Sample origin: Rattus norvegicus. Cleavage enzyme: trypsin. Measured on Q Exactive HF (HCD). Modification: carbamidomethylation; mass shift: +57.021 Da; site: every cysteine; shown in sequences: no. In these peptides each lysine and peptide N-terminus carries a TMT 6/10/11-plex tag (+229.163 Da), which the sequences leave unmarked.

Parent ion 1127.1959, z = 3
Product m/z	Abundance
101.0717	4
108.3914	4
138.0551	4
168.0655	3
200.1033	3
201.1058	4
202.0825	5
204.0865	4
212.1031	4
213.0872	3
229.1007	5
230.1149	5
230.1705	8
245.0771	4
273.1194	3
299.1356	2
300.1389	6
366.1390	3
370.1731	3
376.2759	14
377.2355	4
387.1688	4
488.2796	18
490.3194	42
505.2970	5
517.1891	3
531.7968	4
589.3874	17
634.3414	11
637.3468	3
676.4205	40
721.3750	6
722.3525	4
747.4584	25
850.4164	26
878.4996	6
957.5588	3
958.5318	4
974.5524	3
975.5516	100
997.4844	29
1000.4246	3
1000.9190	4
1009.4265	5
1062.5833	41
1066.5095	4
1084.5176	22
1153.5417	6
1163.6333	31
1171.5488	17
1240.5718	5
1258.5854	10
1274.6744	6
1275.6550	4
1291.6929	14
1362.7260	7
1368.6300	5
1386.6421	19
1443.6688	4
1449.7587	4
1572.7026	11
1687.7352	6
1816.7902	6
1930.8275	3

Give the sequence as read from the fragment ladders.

In neutral form, the 3+ precursor at m/z 1127.1959 has a mass of 3378.566 Da.

From the C-terminus, the y series, with water plus one proton (19.018) as its origin:
y1 376.2759: +357.2581 = K(+229.16)
y2 490.3194: +114.0435 = N
y3 589.3874: +99.0680 = V
y4 676.4205: +87.0331 = S
y5 747.4584: +71.0379 = A
y6 878.4996: +131.0412 = M
y7 975.5516: +97.0520 = P
y8 1062.5833: +87.0317 = S
y9 1163.6333: +101.0500 = T
y10 1291.6929: +128.0596 = Q
y11 1362.7260: +71.0331 = A
y12 1449.7587: +87.0327 = S
Last y ion to whole peptide (MH+): 1929.81 = a gap, not read here

b series read N-terminus first; origin at a proton (1.007):
b1 377.2355: +376.2282 = F with the terminal +229.16
b2 505.2970: +128.0615 = Q
b3 634.3414: +129.0444 = E
b4 721.3750: +87.0336 = S
b5 850.4164: +129.0414 = E
b6 997.4844: +147.0680 = F
b7 1084.5176: +87.0332 = S
b8 1171.5488: +87.0312 = S
b9 1258.5854: +87.0366 = S
b10 1386.6421: +128.0567 = Q
b11 1443.6688: +57.0267 = G
b12 1572.7026: +129.0338 = E
b13 1687.7352: +115.0326 = D
b14 1816.7902: +129.0550 = E
b15 1930.8275: +114.0373 = N

We match the spectrum to FQESEFSSSQGEDENSAQTSPMASVNK, calculated mass 3378.556 Da.

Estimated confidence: 99%
Peak assignments:
| m/z | ion |
|---|---|
| 101.07 | imm Q |
| 200.10 | int(AQ) |
| 201.11 | int(PM-CO) |
| 202.08 | int(NS) |
| 212.10 | int(QT-H2O) |
| 229.10 | int(PM) |
| 230.11 | int(QT) |
| 230.17 | cleaved tag |
| 245.08 | int(ED) |
| 273.12 | int(SQG) |
| 300.14 | int(PMA) |
| 376.28 | y1 |
| 377.24 | b1 |
| 387.17 | int(SPMA) |
| 488.28 | y7^2 |
| 490.32 | y2 |
| 505.30 | b2 |
| 531.80 | y8^2 |
| 589.39 | y3 |
| 634.34 | b3 |
| 637.35 | y10-H2O^2 |
| 676.42 | y4 |
| 721.38 | b4 |
| 747.46 | y5 |
| 850.42 | b5 |
| 878.50 | y6 |
| 958.53 | y7-NH3 |
| 975.55 | y7 |
| 997.48 | b6 |
| 1062.58 | y8 |
| 1066.51 | b7-H2O |
| 1084.52 | b7 |
| 1153.54 | b8-H2O |
| 1163.63 | y9 |
| 1171.55 | b8 |
| 1240.57 | b9-H2O |
| 1258.59 | b9 |
| 1274.67 | y10-NH3 |
| 1291.69 | y10 |
| 1362.73 | y11 |
| 1368.63 | b10-H2O |
| 1386.64 | b10 |
| 1443.67 | b11 |
| 1449.76 | y12 |
| 1572.70 | b12 |
| 1687.74 | b13 |
| 1816.79 | b14 |
| 1930.83 | b15 |